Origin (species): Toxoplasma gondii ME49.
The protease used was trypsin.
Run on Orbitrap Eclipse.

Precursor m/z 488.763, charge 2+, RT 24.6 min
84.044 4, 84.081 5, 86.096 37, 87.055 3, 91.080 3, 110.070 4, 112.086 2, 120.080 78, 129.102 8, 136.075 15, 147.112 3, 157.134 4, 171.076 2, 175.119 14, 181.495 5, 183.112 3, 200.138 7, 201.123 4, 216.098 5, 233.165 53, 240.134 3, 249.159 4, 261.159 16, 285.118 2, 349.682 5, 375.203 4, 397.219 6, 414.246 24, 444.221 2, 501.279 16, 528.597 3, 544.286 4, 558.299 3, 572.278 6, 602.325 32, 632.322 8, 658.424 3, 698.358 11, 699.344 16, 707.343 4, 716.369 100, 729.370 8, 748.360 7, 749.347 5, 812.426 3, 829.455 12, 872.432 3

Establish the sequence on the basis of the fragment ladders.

Precursor m/z 488.763 at 2+ works out to 975.511 Da neutral mass.

In the y series, reading runs from the C-terminus and begins at water plus a proton (19.018):
y1 175.119: +156.101 = R
y 414.246: +239.127 = unidentified residues
y 501.279: +87.033 = S
y 602.325: +101.046 = T
y 716.369: +114.044 = N
y 829.455: +113.086 = L/I
Whole peptide (MH+) minus the last y ion: 147.06 = F

b ions: N-terminus first, starting mass one proton (1.007):
b2 261.159: +260.152 = a mass that would fit F + L/I
b3 375.203: +114.044 = N

Partial sequence: FLNTS[239.127]R. L stands for leucine or isoleucine, which have the same mass.

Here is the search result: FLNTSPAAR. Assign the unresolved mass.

239.127: PAA, 239.127 by calculation
Calculated mass 975.514 Da; observed 975.511 Da.

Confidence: 99%
Ions assigned: 175.119: y1, 414.246: y4, 501.279: y5, 602.325: y6, 716.369: y7, 829.455: y8, 261.159: b2, 375.203: b3, 397.219: y4-NH3, 698.358: y7-H2O, 699.344: y7-NH3, 349.682: y7-H2O^2+, 812.426: y8-NH3, 233.165: a2, 216.098: internal NT, 240.134: internal PAA, 86.096: imm(L/I), 87.055: imm(N), 112.086: imm(R-NH3), 120.080: imm(F)